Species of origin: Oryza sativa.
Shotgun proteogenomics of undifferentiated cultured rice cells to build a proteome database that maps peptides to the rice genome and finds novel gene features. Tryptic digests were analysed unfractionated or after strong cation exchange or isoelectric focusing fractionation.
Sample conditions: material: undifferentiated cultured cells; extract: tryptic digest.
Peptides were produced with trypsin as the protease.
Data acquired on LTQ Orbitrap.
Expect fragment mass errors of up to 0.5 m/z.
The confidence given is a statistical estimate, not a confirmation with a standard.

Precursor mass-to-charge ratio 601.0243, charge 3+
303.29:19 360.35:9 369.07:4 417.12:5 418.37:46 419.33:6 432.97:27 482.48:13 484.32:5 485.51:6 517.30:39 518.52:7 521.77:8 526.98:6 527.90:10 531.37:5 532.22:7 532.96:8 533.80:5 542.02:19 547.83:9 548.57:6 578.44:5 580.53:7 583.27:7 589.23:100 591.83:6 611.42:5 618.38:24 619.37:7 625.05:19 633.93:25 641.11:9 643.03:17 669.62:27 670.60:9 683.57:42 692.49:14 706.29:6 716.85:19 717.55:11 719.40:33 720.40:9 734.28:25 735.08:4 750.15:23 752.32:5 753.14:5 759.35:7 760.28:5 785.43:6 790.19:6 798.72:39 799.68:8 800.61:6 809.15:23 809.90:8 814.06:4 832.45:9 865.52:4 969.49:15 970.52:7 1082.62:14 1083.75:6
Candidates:
1. LALAYKVPIITTVDGAR	99%
Mods: none
Elemental formula: C83H141N21O23
Calculated mass: 1800.0509 Da
Error: +0.1 ppm
Matched intensity: 52%
Cleavages seen: 11 of 16
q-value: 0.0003
Annotated peaks:
mz,ion
303.29,y3
418.37,y4
517.30,y5
618.38,y6
719.40,y7
360.35,y7^2
832.45,y8
521.77,y10^2
716.85,y13^2
809.15,y15^2
532.22,b5
759.35,b7
969.49,b9
485.51,b9^2
1082.62,b10
542.02,b10^2
643.03,b12^2
692.49,b13^2
750.15,b14^2
814.06,b16^2
532.96,b10-H2O^2
633.93,b12-H2O^2
683.57,b13-H2O^2
419.33,y4 13C
619.37,y6 13C
720.40,y7 13C
970.52,b9 13C
1083.75,b10 13C